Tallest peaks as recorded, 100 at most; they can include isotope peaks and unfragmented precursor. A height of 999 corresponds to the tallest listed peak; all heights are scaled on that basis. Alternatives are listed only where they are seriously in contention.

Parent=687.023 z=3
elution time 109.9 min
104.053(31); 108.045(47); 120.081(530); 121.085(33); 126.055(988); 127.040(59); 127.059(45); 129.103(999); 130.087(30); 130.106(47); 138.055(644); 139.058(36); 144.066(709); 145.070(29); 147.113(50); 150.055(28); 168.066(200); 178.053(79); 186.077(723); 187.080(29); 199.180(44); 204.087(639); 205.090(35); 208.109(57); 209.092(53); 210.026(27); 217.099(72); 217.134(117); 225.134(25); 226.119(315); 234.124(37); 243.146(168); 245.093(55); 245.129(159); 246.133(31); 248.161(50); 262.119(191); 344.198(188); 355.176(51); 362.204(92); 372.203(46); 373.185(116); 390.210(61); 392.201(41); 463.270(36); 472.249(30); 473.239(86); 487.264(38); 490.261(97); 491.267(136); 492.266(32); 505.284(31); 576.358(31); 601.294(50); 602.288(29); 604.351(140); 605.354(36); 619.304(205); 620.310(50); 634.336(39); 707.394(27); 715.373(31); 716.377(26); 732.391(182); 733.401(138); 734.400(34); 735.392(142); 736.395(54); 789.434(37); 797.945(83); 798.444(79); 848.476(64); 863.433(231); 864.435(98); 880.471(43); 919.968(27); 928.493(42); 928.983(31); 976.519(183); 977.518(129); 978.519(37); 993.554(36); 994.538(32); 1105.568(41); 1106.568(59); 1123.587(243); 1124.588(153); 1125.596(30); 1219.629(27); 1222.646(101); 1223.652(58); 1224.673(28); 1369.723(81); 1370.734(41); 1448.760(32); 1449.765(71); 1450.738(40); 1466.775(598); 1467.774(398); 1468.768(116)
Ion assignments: immonium M at 104.053; immonium F at 120.081; immonium F M+1 at 121.085; y1-H2O at 129.103; y1-NH3 at 130.087; y1-H2O M+1 at 130.106; HexNAc fragment oxonium at 138.055; HexNAc fragment oxonium M+1 at 139.058; HexNAc fragment oxonium at 144.066; HexNAc fragment oxonium M+1 at 145.070; y1 at 147.113; HexNAc-2H2O oxonium at 168.066; HexNAc-H2O oxonium at 186.077; HexNAc-H2O oxonium M+1 at 187.080; HexNAc oxonium at 204.087; HexNAc oxonium M+1 at 205.090; int. PF-CO at 217.134; a2 at 234.124; int. NK at 243.146; b2-NH3 at 245.093; int. PF at 245.129; int. PF M+1 at 246.133; y2 at 248.161; b2 at 262.119; y3-H2O at 344.198; y3 at 362.204; b3-H2O at 372.203; b3-NH3 at 373.185; b3 at 390.210; int. FLM at 392.201; y4-H2O at 472.249; y4-NH3 at 473.239; b4 at 487.264; y4 at 490.261; int. PFVF at 491.267; int. PFVF M+1 at 492.266; int. FLMI at 505.284; y5-H2O at 601.294; y5-NH3 at 602.288; int. PFVFL at 604.351; int. PFVFL M+1 at 605.354; y5 at 619.304; y5 M+1 at 620.310; b5 at 634.336; y6-NH3 at 715.373; y6-NH3 M+1 at 716.377; y6 at 732.391; y6 M+1 at 733.401; y6 M+2 at 734.400; int. PFVFLM at 735.392; int. PFVFLM M+1 at 736.395; y13-NH3++ at 789.434; y13++ at 797.945; y13++ M+1 at 798.444; y7 at 863.433; y7 M+1 at 864.435; b7 at 880.471; Y0++ at 928.493; y8 at 976.519; y8 M+1 at 977.518; y8 M+2 at 978.519; b8 at 993.554; y9-H2O at 1105.568; y9 at 1123.587; y9 M+1 at 1124.588; y9 M+2 at 1125.596; y10 at 1222.646; y10 M+1 at 1223.652; y11 at 1369.723; y11 M+1 at 1370.734; y12-H2O at 1448.760; y12-NH3 at 1449.765; y12 at 1466.775; y12 M+1 at 1467.774; y12 M+2 at 1468.768
Interpretation: FNKPFVFLMIEQNT[Glycan:O-HexNAc1]K
ID confidence: 0.90
Modified residues: O-linked sugar of composition HexNAc1 on T14 | Elemental formula: C96H147N21O27S

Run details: The sample is from Homo sapiens. Proteolysis: trypsin. Fragmentation method: HCD.